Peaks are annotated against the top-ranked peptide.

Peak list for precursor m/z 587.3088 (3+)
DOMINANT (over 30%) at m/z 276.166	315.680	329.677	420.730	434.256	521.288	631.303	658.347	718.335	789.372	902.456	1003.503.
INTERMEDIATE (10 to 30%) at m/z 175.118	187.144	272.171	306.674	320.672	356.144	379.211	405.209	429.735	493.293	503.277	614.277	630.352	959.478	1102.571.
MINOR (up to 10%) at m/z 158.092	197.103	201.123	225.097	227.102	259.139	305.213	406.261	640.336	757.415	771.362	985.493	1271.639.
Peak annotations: 1003.503: y9; 521.288: b2; 329.677: b3++; 789.372: y7; 658.347: b3; 434.256: b1; 902.456: y8; 420.730: b5-H2O++; 718.335: y6; 276.166: y2; 631.303: y5; 630.352: a3; 175.118: y1; 1102.571: y10; 503.277: b2-H2O; 429.735: b5++; 614.277: y5-NH3; 356.144: internal-PEE; 379.211: b4++; 320.672: b3-H2O++; 493.293: a2; 405.209: y3; 640.336: b3-H2O; 227.102: internal-PE; 259.139: y2-NH3; 406.261: a1; 985.493: y9-H2O; 225.097: internal-SH; 197.103: internal-SH-CO; 771.362: y7-H2O; 757.415: b4; 158.092: y1-NH3; 305.213: tag ion; 201.123: internal-VT
Leading candidate: (+304.21)-ESHVTLASPEETR
Posterior probability: 99%
Close rivals: none close
Precursor mass error: -1.5 ppm; Cleavages seen: 11 of 12; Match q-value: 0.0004; Neutral mass: 1758.905 Da; Order not fixed by the main ion series: P9-E10

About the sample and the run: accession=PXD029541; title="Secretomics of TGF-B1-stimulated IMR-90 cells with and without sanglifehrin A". Source organism: Homo sapiens. Recorded for this sample: strain: IMR-90; material: lung fibroblast culture supernatant (secretome); method: TMT multiplexed, Orbitrap Fusion Lumos; extract: tryptic peptides. Peptides were produced with trypsin as the protease.